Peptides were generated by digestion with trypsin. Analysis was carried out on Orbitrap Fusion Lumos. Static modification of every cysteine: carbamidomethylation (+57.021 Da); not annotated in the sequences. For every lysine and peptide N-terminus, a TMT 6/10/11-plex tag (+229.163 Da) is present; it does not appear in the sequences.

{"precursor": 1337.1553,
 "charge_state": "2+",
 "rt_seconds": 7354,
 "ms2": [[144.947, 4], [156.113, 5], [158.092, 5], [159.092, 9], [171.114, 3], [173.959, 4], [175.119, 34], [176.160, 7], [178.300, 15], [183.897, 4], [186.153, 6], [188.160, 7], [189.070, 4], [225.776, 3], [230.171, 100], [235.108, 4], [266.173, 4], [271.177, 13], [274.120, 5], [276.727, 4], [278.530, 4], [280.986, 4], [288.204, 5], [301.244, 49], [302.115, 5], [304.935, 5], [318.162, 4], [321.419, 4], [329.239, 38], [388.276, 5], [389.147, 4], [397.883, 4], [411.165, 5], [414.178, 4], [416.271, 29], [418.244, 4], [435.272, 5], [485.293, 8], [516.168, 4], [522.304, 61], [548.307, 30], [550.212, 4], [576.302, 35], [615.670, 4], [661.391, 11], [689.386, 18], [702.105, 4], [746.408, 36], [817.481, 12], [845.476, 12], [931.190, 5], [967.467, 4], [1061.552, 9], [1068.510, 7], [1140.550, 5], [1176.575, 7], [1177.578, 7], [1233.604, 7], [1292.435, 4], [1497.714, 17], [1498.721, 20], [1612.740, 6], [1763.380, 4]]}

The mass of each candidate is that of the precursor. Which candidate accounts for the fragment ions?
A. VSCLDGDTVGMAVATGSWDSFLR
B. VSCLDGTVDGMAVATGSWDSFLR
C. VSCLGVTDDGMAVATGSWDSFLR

The answer is C. Matched b and y ions stand at 13 for A, 15 for B and 17 for C.

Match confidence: 0.99
Matched peaks:
ion	m/z
y(1)-NH3	158.092
imm(W)	159.092
internal LG	171.114
y(1)	175.119
internal GM	189.070
intact tag	230.171
internal SF	235.108
y(2)-NH3	271.177
internal CL	274.120
y(2)	288.204
a(1)	301.244
internal WD	302.115
b(1)	329.239
a(2)	388.276
internal SWD	389.147
b(2)	416.271
y(3)-NH3	418.244
y(3)	435.272
y(4)	522.304
a(3)	548.307
b(3)	576.302
a(4)	661.391
b(4)	689.386
b(5)	746.408
a(6)	817.481
b(6)	845.476
y(8)	967.467
b(8)	1061.552
y(9)	1068.510
b(9)	1176.575
b(9) isotope	1177.578
b(10)	1233.604
y(14)	1497.714
y(14) isotope	1498.721
y(15)	1612.740